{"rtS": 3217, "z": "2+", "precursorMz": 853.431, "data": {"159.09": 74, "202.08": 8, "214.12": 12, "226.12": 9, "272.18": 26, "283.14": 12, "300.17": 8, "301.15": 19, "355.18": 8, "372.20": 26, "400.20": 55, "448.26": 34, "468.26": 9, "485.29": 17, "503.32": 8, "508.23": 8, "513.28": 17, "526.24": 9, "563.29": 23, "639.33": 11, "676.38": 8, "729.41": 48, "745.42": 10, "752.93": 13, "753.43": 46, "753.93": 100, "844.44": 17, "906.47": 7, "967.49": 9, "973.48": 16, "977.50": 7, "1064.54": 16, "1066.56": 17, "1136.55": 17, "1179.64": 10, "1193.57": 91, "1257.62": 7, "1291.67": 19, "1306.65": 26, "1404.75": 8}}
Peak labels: y5 = 503.32 | y7 +PE = 729.41 | y8 +D = 844.44 | y9 +E = 973.48 | y10 +Y = 1136.55 | y11 +G = 1193.57 | y12 +I = 1306.65 | b3 +GGV = 214.12 | b4 +W = 400.20 | b5 +I = 513.28 | a4 = 372.20 | a5 = 485.29 | WI-CO internal = 272.18 | WI internal = 300.17 | immonium W = 159.09
Best candidate: GGVWIGYEDPETAAIK (90%)
Mods: none; Chemical formula: C78H116N18O25; Explained intensity: 52%; Backbone bonds with an ion: 8 of 15; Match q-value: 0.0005; Protein: GH18 domain-containing protein (PSYICH_LOCUS14919, A0A9P0D8C6); Protein positions: 376-391; Species: Psylliodes chrysocephalus; Measured neutral mass: 1704.847 Da; Residues whose order the peaks leave open: G1-V3, P10-E11, T12-K16

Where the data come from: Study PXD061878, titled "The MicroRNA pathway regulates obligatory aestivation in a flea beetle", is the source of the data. Source species: Psylliodes chrysocephalus. Sample conditions: material: whole body, adult females (pool of 4). Proteins were digested with trypsin. Spectra were recorded on Q Exactive using HCD fragmentation.